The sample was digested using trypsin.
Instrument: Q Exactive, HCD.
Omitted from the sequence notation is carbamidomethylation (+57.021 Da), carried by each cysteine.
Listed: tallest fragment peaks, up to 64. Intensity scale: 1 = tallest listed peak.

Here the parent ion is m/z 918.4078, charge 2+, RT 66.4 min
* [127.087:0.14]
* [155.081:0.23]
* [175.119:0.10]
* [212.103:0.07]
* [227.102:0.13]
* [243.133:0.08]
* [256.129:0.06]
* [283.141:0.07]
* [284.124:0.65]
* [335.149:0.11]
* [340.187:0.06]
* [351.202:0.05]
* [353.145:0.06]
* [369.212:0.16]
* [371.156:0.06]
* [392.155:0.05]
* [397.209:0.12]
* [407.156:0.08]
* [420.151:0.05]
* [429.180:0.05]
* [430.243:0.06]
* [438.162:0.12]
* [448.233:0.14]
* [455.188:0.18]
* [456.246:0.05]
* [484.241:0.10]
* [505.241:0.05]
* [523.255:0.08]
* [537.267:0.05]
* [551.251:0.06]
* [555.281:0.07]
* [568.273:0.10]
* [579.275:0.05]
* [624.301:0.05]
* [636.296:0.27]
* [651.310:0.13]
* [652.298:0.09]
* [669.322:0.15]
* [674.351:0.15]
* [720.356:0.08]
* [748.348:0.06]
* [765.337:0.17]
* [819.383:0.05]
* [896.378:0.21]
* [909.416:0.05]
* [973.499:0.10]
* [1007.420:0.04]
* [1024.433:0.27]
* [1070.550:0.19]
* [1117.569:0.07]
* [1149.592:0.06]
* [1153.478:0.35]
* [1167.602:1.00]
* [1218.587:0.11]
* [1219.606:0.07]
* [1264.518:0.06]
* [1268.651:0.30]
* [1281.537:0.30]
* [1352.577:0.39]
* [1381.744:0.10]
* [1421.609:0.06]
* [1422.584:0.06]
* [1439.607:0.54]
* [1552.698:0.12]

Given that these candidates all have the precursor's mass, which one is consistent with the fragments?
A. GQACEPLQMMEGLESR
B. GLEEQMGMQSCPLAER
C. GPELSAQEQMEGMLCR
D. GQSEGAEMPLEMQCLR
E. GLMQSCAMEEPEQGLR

GPELSAQEQMEGMLCR, option C.

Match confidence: confident, 99%
Ions assigned: a(2)+ = 127.087, b(2)+ = 155.081, y(1)+ = 175.119, internal PE = 227.102, internal EL = 243.133, a(3)+ = 256.129, b(3)+ = 284.124, y(2)+ = 335.149, internal PEL = 340.187, a(4)+ = 369.212, b(4)+ = 397.209, y(3)+ = 448.233, a(5)+ = 456.246, b(5)+ = 484.241, b(6)-H2O+ = 537.267, b(6)+ = 555.281, y(4)+ = 579.275, y(5)+ = 636.296, y(6)+ = 765.337, y(7)+ = 896.378, y(8)+ = 1024.433, y(9)+ = 1153.478, y(10)-NH3+ = 1264.518, y(10)+ = 1281.537, y(11)+ = 1352.577, y(12)-NH3+ = 1422.584, y(12)+ = 1439.607, y(13)+ = 1552.698